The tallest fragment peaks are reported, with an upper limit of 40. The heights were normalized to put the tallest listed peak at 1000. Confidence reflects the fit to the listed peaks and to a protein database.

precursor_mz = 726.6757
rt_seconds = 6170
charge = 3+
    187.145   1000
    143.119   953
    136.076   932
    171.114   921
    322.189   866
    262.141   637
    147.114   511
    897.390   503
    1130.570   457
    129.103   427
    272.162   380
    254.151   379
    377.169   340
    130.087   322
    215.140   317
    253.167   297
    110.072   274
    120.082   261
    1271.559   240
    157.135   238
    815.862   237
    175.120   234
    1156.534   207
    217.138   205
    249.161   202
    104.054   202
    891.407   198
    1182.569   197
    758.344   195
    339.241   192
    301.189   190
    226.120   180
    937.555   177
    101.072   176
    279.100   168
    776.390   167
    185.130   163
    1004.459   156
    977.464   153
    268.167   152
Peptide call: VATLYDMIDHQDATNLDDK (almost certain)
Modifications: none | Calculated mass: 2176.9947 Da | Error: +4.9 ppm | Explained intensity: 70% | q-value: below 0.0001 | From protein: Thioredoxin peroxidase (PRX1, Q5A5A0) | Organism: Candida albicans | Neutral mass: 2177.005 Da
Fragment matches: 101.072 = Imm-Q | 104.054 = Imm-M | 110.072 = Imm-H | 129.103 = y1-H2O | 130.087 = y1-NH3 | 136.076 = Imm-Y | 143.119 = a2 | 147.114 = y1 | 171.114 = b2 | 187.145 = int TL-CO | 215.140 = int TL | 254.151 = b3-H2O | 262.141 = y2 | 272.162 = b3 | 279.100 = int YD | 377.169 = y3 | 758.344 = y13²⁺ | 776.390 = y7 | 815.862 = y14²⁺ | 891.407 = y8 | 897.390 = y15²⁺ | 1004.459 = y17²⁺ | 1156.534 = y10 | 1271.559 = y11

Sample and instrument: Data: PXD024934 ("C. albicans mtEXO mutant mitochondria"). Species sampled: Candida albicans. Protein digestion was performed with trypsin. The fragmentation method was HCD, and the measurements were made on LTQ Orbitrap Elite.